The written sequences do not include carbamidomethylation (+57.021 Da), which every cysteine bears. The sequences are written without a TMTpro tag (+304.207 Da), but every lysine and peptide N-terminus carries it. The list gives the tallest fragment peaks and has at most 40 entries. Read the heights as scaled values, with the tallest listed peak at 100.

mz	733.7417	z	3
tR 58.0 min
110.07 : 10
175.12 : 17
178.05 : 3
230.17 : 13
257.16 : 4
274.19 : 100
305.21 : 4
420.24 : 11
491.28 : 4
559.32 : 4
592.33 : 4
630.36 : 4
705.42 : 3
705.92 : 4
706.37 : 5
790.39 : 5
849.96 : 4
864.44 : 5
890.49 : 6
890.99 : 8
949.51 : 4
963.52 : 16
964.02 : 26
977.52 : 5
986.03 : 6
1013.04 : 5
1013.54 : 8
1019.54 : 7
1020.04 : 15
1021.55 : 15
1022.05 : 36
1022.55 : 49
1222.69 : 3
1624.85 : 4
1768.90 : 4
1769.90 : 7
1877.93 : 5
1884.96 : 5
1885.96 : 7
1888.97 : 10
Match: DATNTGIKCAGIDVR
Certainty: very high, 99%
Chemical formula: C80[13C]14H161N23[15N]4O30S
Monoisotopic mass: 2198.1974 Da
Error: +2.6 ppm
Ion assignments:
110.07 : 10 [?]
175.12 : 17 [y1]
178.05 : 3 [?]
230.17 : 13 [?]
257.16 : 4 [y2-NH3]
274.19 : 100 [y2]
305.21 : 4 [whole tag]
420.24 : 11 [b1]
491.28 : 4 [b2]
559.32 : 4 [y5]
592.33 : 4 [b3]
630.36 : 4 [y6]
705.42 : 3 [b8++]
705.92 : 4 [b8++ isotope]
706.37 : 5 [b4]
790.39 : 5 [y7]
849.96 : 4 [?]
864.44 : 5 [b6]
890.49 : 6 [y14++]
890.99 : 8 [y14++ isotope]
949.51 : 4 [?]
963.52 : 16 [b13++]
964.02 : 26 [b13++ isotope]
977.52 : 5 [b7]
986.03 : 6 [?]
1013.04 : 5 [?]
1013.54 : 8 [?]
1019.54 : 7 [?]
1020.04 : 15 [?]
1021.55 : 15 [?]
1022.05 : 36 [?]
1022.55 : 49 [?]
1222.69 : 3 [y8]
1624.85 : 4 [?]
1768.90 : 4 [?]
1769.90 : 7 [?]
1877.93 : 5 [?]
1884.96 : 5 [?]
1885.96 : 7 [?]
1888.97 : 10 [?]

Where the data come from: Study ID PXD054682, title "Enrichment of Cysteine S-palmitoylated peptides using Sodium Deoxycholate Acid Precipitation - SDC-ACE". The study's record names Acyrthosiphon pisum and Mus musculus. Experimental condition: material: tissue membrane protein fraction (pooled TMT mix of six tissues); tmt channels: kidney, heart, brain, liver, brown adipose tissue, white adipose tissue (2 replicates each), tissue mixture; extract: SDC-ACE enriched de-palmitoylated peptides; method: TMTpro labelling, high pH RP fractionation, Orbitrap Exploris 480, HCD; fraction: high pH fraction 05. Protease for the digest: trypsin. Fragmentation type: HCD.